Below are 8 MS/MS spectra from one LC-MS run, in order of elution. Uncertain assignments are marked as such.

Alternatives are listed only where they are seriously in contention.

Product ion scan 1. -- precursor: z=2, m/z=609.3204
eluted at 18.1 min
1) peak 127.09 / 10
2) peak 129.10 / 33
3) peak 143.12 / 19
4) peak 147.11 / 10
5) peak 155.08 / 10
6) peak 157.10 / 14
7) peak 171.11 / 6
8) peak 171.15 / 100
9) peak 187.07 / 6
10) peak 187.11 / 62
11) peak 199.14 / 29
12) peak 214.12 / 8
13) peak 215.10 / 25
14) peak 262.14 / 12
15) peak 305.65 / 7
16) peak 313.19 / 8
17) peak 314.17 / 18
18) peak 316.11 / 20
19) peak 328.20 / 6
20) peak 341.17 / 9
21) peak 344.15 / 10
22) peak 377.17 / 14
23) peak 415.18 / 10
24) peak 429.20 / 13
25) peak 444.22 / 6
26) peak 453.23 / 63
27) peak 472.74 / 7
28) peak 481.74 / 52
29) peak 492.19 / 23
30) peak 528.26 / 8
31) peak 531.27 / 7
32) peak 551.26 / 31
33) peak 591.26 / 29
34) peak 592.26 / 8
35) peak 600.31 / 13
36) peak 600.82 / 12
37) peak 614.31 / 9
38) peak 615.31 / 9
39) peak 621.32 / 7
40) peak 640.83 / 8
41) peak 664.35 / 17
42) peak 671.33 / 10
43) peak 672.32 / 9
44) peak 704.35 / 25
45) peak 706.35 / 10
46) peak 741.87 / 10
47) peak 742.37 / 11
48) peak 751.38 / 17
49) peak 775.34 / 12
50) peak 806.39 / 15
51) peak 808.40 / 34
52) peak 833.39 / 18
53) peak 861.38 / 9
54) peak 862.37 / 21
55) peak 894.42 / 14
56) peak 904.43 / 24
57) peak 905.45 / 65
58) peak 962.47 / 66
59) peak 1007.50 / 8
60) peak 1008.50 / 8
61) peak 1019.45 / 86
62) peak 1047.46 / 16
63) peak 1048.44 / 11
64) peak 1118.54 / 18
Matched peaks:
551.26  y4+
664.35  y5+
751.38  y6+
808.40  y7+
905.45  y8+
453.23  y8++
962.47  y9+
481.74  y9++
531.27  y10++
157.10  b2+
313.19  b4+
444.22  y8-H2O++
472.74  y9-H2O++
129.10  a2+
600.31  prec-H2O++
214.12  int(GVG)
Assignment: VGVGPGSIC(pam)TTR
Posterior probability: 0.70
Not ruled out: something else (prob. 0.30)

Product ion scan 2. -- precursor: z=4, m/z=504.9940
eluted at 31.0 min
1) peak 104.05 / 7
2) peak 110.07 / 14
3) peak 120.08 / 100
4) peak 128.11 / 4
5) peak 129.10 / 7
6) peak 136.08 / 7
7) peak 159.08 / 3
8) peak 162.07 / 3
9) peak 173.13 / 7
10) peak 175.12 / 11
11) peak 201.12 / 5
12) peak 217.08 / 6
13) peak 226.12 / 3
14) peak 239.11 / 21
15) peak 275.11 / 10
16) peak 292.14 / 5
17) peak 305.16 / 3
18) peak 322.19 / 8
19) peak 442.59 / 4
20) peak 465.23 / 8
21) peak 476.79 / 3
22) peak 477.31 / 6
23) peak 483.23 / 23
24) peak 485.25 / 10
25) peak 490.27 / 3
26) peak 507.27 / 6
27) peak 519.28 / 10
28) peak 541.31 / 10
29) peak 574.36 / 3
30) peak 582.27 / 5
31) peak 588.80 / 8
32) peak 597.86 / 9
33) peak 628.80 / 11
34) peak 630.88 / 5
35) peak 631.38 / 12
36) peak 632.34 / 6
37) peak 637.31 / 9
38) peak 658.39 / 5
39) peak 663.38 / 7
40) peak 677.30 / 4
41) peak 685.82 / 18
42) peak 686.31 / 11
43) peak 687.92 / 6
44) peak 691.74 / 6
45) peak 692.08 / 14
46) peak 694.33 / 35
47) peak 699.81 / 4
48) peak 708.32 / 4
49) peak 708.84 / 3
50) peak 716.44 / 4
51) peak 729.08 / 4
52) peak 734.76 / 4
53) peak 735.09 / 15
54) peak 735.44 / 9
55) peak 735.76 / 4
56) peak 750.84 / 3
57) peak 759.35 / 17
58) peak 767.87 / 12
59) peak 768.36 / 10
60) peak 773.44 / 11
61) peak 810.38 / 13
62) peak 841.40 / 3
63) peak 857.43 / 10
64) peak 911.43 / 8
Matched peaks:
175.12  y1+
322.19  y2+
485.25  y3+
857.43  y6+
507.27  y7++
588.80  y8++
637.31  y9++
694.33  y10++
841.40  y12++
239.11  b2+
483.23  b4+
305.16  y2-NH3+
628.80  y9-NH3++
685.82  y10-NH3++
759.35  y11-NH3++
465.23  b4-H2O+
226.12  int(PQ)
110.07  immonium H
120.08  immonium F
136.08  immonium Y
Assignment: HTPFFNN(-nh3)YRPQFYFR
Posterior probability: 0.70
Not ruled out: something else (prob. 0.30)

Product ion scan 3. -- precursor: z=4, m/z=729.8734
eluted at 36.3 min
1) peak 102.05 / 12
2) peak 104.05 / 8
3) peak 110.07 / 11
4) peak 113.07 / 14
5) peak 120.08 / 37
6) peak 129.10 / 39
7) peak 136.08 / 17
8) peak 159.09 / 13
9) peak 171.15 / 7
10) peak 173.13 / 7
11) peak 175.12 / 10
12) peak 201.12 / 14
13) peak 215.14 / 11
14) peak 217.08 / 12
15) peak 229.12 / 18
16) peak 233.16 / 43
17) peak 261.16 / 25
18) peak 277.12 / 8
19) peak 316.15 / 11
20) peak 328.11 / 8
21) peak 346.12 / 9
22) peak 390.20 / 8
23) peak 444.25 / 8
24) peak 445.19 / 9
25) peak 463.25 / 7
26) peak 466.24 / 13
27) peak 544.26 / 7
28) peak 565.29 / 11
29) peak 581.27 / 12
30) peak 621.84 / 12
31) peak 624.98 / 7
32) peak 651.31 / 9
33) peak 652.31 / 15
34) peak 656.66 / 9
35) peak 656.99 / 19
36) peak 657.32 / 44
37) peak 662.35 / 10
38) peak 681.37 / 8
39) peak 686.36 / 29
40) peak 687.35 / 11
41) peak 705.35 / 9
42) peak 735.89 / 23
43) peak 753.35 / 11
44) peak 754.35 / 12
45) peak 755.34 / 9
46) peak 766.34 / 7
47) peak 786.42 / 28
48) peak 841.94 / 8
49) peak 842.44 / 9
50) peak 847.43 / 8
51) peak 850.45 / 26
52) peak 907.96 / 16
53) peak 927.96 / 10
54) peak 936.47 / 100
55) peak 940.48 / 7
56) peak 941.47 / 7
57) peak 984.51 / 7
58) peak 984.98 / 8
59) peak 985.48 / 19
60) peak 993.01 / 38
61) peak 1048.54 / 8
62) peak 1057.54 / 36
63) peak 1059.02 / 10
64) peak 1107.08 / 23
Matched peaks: none made
Assignment: unassigned

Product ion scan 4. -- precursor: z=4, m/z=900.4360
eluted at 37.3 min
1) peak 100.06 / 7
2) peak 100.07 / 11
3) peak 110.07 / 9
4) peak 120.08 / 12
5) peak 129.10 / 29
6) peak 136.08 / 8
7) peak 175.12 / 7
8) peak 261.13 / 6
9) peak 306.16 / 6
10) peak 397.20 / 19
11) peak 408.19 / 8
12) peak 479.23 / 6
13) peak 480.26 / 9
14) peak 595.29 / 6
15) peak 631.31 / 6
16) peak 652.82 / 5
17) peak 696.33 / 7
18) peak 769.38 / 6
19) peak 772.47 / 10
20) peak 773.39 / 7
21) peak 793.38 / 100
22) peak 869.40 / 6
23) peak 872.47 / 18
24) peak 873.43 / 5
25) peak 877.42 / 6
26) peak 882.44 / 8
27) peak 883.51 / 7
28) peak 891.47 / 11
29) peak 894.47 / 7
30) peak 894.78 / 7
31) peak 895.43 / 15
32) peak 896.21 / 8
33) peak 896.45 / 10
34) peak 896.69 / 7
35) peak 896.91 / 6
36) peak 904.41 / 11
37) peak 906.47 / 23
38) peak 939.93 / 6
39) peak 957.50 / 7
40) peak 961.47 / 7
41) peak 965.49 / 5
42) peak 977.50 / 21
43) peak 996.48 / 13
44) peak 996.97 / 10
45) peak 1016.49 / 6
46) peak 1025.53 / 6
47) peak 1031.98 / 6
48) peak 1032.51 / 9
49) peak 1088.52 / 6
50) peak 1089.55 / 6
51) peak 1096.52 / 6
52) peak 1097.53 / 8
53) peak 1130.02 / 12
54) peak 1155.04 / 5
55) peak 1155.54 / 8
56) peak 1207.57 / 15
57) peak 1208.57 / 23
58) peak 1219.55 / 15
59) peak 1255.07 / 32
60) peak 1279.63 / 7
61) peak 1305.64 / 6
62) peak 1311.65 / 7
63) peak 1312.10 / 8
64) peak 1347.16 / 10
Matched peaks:
175.12  y1+
480.26  y4+
595.29  y5+
696.33  y6+
793.38  y7+
397.20  y7++
906.47  y8+
977.50  y9+
631.31  b6+
773.39  b8+
1097.53  b21++
1155.04  b22++
1219.55  b23++
1255.07  b24++
1347.16  b26++
1031.98  b20-H2O++
1088.52  b21-H2O++
110.07  immonium H
120.08  immonium F
1155.54  b22++ M+1
Assignment: TCIEALAAAC(pam)GHTQSLHTNSLDEAIALPTDFSAR
Posterior probability: 0.30
Not ruled out: something else (prob. 0.70)

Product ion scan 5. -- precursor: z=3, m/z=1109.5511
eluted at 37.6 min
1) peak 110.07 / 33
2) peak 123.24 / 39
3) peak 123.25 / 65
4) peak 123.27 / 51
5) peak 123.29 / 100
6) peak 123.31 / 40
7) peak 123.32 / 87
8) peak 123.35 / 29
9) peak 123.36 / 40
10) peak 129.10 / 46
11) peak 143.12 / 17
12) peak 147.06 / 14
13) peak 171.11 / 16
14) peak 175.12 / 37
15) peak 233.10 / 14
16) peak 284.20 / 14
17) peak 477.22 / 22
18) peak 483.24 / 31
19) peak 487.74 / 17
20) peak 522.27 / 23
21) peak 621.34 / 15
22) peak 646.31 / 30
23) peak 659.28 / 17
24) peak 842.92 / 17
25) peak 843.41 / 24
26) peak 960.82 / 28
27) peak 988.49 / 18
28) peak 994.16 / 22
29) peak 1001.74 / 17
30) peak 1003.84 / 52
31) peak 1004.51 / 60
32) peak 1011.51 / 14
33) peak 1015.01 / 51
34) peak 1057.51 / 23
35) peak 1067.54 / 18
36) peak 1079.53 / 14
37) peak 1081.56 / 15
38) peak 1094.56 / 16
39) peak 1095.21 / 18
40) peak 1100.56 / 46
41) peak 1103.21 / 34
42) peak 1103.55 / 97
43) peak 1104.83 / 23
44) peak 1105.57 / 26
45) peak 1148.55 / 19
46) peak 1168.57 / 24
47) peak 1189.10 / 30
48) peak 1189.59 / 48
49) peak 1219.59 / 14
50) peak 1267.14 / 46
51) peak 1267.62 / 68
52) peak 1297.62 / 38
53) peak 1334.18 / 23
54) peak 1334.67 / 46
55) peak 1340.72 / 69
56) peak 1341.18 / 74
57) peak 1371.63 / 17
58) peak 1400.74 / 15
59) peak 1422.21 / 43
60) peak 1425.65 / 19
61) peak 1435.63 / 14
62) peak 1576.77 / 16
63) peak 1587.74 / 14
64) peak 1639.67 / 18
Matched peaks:
175.12  y1+
487.74  y8++
1189.10  y20++
1267.14  y22++
1422.21  y24++
994.16  y25+++
233.10  b2+
483.24  b4+
646.31  b5+
1103.21  prec-H2O+++
1103.55  prec-NH3+++
110.07  immonium H
1189.59  y20++ M+1
Assignment: TMLHYFGVSSLEEIYPKLQDREGPSWSR as its M+1 isotope
Posterior probability: 0.90
Not ruled out: n/a

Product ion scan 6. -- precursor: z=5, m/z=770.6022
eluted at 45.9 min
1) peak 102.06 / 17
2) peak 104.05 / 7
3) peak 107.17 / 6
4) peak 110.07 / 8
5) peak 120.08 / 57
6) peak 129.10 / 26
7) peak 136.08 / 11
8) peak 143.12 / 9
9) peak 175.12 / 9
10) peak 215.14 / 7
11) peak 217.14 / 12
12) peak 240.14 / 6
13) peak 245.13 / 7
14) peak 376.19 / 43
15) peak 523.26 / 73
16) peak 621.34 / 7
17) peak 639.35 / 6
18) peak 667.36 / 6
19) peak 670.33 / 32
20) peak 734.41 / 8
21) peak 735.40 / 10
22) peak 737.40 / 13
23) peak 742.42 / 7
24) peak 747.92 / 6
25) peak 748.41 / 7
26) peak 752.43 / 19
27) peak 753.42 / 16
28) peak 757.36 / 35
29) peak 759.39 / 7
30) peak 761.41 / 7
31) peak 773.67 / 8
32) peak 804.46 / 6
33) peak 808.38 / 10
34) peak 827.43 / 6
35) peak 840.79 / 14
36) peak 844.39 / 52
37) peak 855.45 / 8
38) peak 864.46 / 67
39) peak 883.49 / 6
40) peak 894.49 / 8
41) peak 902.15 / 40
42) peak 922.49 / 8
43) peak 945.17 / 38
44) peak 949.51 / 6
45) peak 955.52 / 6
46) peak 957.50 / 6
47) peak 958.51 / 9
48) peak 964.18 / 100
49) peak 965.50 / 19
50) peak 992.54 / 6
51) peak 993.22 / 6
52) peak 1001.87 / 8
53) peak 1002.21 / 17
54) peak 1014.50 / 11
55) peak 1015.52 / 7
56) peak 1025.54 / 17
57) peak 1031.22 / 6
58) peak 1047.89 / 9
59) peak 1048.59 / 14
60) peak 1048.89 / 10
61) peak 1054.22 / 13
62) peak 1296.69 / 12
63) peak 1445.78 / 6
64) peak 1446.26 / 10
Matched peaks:
175.12  y1+
376.19  y4+
523.26  y5+
670.33  y6+
757.36  y7+
844.39  y8+
957.50  y9+
1014.50  y10+
747.92  b13++
804.46  b14++
840.79  b23+++
864.46  b24+++
902.15  b25+++
945.17  b26+++
964.18  b27+++
1001.87  b28+++
102.06  immonium E
120.08  immonium F
1002.21  b28+++ M+1
Assignment: KGLEEIAELQRQVIAEEDRPSAGALEGLSSFFGSGR as its M+2 isotope
Posterior probability: 0.90
Not ruled out: n/a

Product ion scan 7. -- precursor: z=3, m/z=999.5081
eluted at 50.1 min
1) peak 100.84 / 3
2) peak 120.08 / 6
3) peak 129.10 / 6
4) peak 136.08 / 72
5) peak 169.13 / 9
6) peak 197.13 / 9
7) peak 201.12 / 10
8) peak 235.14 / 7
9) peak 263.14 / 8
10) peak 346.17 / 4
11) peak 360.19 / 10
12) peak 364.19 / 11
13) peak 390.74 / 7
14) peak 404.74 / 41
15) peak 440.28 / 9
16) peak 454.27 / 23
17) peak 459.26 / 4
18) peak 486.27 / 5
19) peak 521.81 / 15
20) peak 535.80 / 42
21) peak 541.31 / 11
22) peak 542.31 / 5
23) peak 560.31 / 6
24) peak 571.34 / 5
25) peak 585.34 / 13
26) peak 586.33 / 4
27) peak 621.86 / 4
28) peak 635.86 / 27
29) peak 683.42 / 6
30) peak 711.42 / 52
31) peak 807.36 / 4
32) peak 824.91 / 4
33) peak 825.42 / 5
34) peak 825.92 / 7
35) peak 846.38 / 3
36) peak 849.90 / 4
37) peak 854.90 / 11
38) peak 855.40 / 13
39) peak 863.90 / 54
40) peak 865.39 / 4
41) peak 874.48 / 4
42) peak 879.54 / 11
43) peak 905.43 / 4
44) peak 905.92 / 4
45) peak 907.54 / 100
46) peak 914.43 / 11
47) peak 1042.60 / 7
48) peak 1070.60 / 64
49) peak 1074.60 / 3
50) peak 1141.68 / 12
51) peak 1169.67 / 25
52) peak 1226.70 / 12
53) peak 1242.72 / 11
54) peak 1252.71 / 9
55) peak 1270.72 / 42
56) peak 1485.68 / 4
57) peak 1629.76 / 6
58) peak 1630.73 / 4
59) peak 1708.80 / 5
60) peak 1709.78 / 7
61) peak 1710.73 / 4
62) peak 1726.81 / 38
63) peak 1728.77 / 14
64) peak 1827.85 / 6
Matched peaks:
1485.68  y14+
1629.76  y16+
1726.81  y17+
863.90  y17++
1827.85  y18+
914.43  y18++
541.31  b5+
711.42  b7+
404.74  b8++
907.54  b9+
454.27  b9++
1070.60  b10+
535.80  b10++
1169.67  b11+
585.34  b11++
1270.72  b12+
635.86  b12++
1709.78  y17-NH3+
854.90  y17-H2O++
855.40  y17-NH3++
905.43  y18-H2O++
905.92  y18-NH3++
1252.71  b12-H2O+
129.10  a2+
683.42  a7+
879.54  a9+
1141.68  a11+
1242.72  a12+
169.13  int(PV-CO)
197.13  int(PV)
201.12  int(VT)
235.14  int(VY-CO)
263.14  int(VY)
346.17  int(YVT-H2O)
360.19  int(PVY)
364.19  int(YVT)
459.26  int(PVYV)
560.31  int(PVYVT)
120.08  immonium F
136.08  immonium Y
Assignment: GVRLDGLPVYVTPGSCGLGT(-h2o)LSM(ox)FLNTCK
Posterior probability: 0.15
Not ruled out: GVRLDGLPVYVTPGSCGLGTLSM(ox)FLNT(-h2o)CK (prob. 0.10); GVRLDGLPVYVTPGSCGLGTLS(-h2o)M(ox)FLNTCK (prob. 0.05); something else (prob. 0.70)
Same sequence; the site is what is uncertain.

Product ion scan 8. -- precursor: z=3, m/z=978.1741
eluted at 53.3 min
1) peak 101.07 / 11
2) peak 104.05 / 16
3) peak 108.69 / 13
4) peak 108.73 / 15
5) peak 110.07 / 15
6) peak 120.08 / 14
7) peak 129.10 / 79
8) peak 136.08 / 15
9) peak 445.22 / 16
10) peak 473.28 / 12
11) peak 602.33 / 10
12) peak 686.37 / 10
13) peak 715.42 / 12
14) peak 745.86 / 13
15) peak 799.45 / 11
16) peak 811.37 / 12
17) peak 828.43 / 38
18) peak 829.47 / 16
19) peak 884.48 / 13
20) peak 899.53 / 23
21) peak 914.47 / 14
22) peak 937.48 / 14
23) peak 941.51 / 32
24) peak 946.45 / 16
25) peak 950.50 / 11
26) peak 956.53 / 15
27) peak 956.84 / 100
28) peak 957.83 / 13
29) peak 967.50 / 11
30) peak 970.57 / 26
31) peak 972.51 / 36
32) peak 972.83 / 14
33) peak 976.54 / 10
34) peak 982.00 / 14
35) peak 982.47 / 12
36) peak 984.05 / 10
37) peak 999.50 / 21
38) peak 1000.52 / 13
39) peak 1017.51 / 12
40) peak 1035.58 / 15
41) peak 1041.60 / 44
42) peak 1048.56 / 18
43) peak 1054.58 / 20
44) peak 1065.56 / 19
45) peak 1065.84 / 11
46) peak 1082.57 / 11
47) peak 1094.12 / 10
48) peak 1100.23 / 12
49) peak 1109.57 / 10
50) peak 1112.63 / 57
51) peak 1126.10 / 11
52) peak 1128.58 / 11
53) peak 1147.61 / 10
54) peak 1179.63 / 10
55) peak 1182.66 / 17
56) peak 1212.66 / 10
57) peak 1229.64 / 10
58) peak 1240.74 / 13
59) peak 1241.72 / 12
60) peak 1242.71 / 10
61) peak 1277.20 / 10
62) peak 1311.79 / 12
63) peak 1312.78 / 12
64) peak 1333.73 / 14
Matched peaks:
473.28  y4+
602.33  y5+
715.42  y6+
899.53  y8+
970.57  y9+
1041.60  y10+
1112.63  y11+
1240.74  y12+
1311.79  y13+
967.50  y18++
884.48  b8+
999.50  b9+
811.37  b14++
946.45  b17++
982.47  b9-NH3+
1109.57  b10-H2O+
101.07  immonium Q
104.05  immonium M
1312.78  y13+ M+1
Assignment: LGVRESLEDQTM(ox)N(deam)MAKAAAALIEANIR
Posterior probability: 0.50
Not ruled out: LGVRESLEDQ(deam)TM(ox)NMAKAAAALIEANIR (prob. 0.15); LGVRESLEDQTM(ox)NMAKAAAALIEANIR as its M+1 isotope (prob. 0.10); LGVRESLEDQTMNM(ox)AKAAAALIEANIR as its M+1 isotope (prob. 0.10)

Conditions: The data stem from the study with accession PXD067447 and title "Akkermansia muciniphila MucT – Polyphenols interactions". organism=Akkermansia muciniphila ATCC BAA-835. The sample: strain: MucT (ATCC BAA-835); material: cells; medium: basal medium; treatment: vehicle control; time: 21 h. The digestion used trypsin. Spectra from Orbitrap Exploris 480, fragmentation method HCD.